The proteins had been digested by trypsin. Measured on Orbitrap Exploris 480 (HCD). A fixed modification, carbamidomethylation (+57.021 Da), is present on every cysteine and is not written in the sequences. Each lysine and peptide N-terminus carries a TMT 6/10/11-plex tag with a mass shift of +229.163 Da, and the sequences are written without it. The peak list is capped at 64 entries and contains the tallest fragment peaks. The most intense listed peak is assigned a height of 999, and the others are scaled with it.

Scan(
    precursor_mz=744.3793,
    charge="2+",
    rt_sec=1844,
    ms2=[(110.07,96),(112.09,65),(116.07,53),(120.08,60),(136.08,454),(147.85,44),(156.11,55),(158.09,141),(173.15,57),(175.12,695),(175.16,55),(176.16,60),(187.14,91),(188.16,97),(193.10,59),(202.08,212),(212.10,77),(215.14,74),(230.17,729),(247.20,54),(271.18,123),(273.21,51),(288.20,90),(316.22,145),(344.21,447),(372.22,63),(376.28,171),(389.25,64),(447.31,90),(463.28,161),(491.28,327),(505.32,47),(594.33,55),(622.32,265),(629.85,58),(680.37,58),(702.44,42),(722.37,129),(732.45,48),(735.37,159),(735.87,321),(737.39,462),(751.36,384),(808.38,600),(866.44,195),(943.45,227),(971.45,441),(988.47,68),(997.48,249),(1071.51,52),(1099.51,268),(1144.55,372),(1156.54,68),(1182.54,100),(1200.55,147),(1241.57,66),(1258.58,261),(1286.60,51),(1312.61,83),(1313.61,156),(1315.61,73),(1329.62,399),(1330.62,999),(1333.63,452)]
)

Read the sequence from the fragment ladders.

Precursor m/z = 744.3793, charge = 2+, neutral mass = 1486.744 Da.

y series (read from the C-terminus; start 19.018, water plus a proton):
y1 175.12: +156.10 = R
y2 288.20: +113.08 = L/I
y3 389.25: +101.05 = T
y5 680.37: +291.12 = maybe Q + Y; order not shown
y6 737.39: +57.02 = G
y7 866.44: +129.05 = E
y8 997.48: +131.04 = M
y9 1144.55: +147.07 = F
The whole peptide (MH+) lies 343.20 above the last y ion, matching N with the terminal +229.16

b series, read from the N-terminus, beginning at a proton (1.007):
b1 344.21: +343.20 = N with the terminal +229.16
b2 491.28: +147.07 = F
b3 622.32: +131.04 = M
b4 751.36: +129.04 = E
b5 808.38: +57.02 = G
b6 971.45: +163.07 = Y
b7 1099.51: +128.06 = Q
b8 1200.55: +101.04 = T
End of the b ladder to MH+ - H2O: 269.19 = maybe L/I + R; order not shown

The match is the peptide NFMEGYQTLR. Its calculated mass is 1486.744 Da. Telling L from I takes more than these masses.

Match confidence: 0.99
Annotated peaks:
mz,ion
112.09,Imm-R-NH3
120.08,Imm-F
136.08,Imm-Y
158.09,y1-NH3
175.12,y1
187.14,internal TL-CO
215.14,internal TL
230.17,tag ion
271.18,y2-NH3
288.20,y2
316.22,a1
344.21,b1
372.22,y3-NH3
389.25,y3
463.28,a2
491.28,b2
594.33,a3
622.32,b3
680.37,y5
735.37,p-H2O++
735.87,p-NH3++
737.39,y6
751.36,b4
808.38,b5
866.44,y7
943.45,a6
971.45,b6
997.48,y8
1071.51,a7
1099.51,b7
1144.55,y9
1182.54,b8-H2O
1200.55,b8